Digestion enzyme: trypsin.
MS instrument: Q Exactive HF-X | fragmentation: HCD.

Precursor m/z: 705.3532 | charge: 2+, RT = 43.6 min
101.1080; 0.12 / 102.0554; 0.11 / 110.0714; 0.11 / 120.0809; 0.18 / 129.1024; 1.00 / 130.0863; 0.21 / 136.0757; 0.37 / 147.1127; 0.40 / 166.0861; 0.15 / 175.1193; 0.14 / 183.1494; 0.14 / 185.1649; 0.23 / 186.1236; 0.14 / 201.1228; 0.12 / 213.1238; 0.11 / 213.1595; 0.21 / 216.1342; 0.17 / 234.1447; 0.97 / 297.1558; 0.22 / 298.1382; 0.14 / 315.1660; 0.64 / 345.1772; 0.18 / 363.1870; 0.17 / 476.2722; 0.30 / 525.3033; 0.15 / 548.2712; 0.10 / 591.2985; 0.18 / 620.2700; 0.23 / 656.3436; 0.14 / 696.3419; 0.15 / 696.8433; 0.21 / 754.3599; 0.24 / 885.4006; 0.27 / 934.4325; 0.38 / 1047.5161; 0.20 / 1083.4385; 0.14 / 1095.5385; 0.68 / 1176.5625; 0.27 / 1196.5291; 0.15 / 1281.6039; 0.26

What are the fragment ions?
{"147.1127": "y1", "234.1447": "y2", "363.1870": "y3", "476.2722": "y4", "591.2985": "y5", "754.3599": "y6", "885.4006": "y7", "1095.5385": "y9", "548.2712": "y9^2", "1281.6039": "y11", "186.1236": "b2", "315.1660": "b3", "525.3033": "b5", "656.3436": "b6", "934.4325": "b8", "1047.5161": "b9", "1176.5625": "b10", "129.1024": "y1-18", "130.0863": "y1-17", "216.1342": "y2-18", "345.1772": "y3-18", "297.1558": "b3-18", "298.1382": "b3-17", "101.1080": "a1", "696.3419": "parent-18^2", "696.8433": "parent-17^2", "620.2700": "int(PIMYD)", "102.0554": "E immonium", "136.0757": "Y immonium"}

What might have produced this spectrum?
1. KGEPIMYDIESK, 99%